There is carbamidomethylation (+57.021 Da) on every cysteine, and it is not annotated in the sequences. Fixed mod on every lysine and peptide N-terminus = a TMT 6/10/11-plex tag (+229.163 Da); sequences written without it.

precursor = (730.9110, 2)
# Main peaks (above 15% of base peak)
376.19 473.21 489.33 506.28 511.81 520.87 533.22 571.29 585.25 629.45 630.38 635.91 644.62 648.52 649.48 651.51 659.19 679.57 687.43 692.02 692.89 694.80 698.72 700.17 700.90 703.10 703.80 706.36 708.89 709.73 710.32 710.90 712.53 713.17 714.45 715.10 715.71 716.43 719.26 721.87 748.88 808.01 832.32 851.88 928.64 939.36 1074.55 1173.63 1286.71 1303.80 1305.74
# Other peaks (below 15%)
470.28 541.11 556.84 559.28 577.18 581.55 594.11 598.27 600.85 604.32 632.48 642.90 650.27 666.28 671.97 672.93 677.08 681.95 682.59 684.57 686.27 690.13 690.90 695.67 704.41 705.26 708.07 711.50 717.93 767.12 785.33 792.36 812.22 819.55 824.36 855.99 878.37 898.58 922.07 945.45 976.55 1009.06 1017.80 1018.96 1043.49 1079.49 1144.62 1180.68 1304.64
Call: STDVAELEVLR (confidence 90%)
Molecular formula: C60[13C]4H110N15[15N]O22
Theoretical neutral mass: 1459.8085 Da
Precursor mass error: -0.7 ppm
Backbone bonds with an ion: 9 of 10
From protein: Protein timeless homolog (Timeless, Q9R1X4)
Taxon: Mus musculus
Measured neutral mass: 1459.807 Da
Peak labels: {"y5": 629.45, "y8": 928.64, "y9": 1043.49, "y10": 1144.62, "b3": 533.22, "b4": 632.48, "b6": 832.32, "b7": 945.45, "b8": 1074.55, "b9": 1173.63, "b10": 1286.71, "a4": 604.32, "precursor-H2O^2": 721.87}

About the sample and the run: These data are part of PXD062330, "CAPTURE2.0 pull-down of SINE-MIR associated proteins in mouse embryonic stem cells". Material from Mus musculus was analysed. Digestion enzyme: trypsin. For these measurements the instrument was Orbitrap Eclipse and fragmentation was done by CID. Fragment tolerance: 0.5 m/z.